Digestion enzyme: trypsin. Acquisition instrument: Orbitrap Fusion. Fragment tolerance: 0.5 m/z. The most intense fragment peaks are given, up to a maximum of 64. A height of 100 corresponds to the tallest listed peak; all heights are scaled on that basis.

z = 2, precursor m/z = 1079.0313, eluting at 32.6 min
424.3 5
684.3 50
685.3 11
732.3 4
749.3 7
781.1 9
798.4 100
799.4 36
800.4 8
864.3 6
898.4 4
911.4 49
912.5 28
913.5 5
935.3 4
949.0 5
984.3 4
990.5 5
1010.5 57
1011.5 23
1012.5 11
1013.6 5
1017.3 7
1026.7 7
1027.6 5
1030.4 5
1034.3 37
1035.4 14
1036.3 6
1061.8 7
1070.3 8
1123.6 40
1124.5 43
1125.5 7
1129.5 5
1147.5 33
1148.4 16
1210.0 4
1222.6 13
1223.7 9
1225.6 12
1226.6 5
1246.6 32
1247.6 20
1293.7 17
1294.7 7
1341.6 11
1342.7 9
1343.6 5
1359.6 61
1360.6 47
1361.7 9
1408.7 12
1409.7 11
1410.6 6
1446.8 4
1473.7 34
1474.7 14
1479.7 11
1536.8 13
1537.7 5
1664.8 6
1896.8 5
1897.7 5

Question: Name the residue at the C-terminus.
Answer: K = lysine.

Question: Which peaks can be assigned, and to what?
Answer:
- y3, 424.3
- y5, 684.3
- y5 13C, 685.3
- b7-NH3, 732.3
- b7, 749.3
- y6, 798.4
- y6 13C, 799.4
- b8, 864.3
- y7, 911.4
- y7 13C, 912.5
- b9, 935.3
- y8, 1010.5
- y8 13C, 1011.5
- b10-NH3, 1017.3
- b10, 1034.3
- b10 13C, 1035.4
- p-H2O++, 1070.3
- y9, 1123.6
- b11-H2O, 1129.5
- b11, 1147.5
- b11 13C, 1148.4
- y10, 1222.6
- y10 13C, 1223.7
- b12, 1246.6
- b12 13C, 1247.6
- y11, 1293.7
- y11 13C, 1294.7
- b13-H2O, 1341.6
- b13, 1359.6
- b13 13C, 1360.6
- y12, 1408.7
- y12 13C, 1409.7
- b14, 1473.7
- b14 13C, 1474.7
- y13, 1479.7
- y14, 1536.8
- y14 13C, 1537.7
- y15, 1664.8
- b17, 1896.8
- b17 13C, 1897.7

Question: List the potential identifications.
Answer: YAEEQGADAVLVINPYYNK
Confidence in the match: very high, 99%

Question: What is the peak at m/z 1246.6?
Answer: Peak m/z 1246.6 -> b12: the first 12 residues (YAEEQGADAVLV), charge 1+.

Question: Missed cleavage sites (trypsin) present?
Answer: None.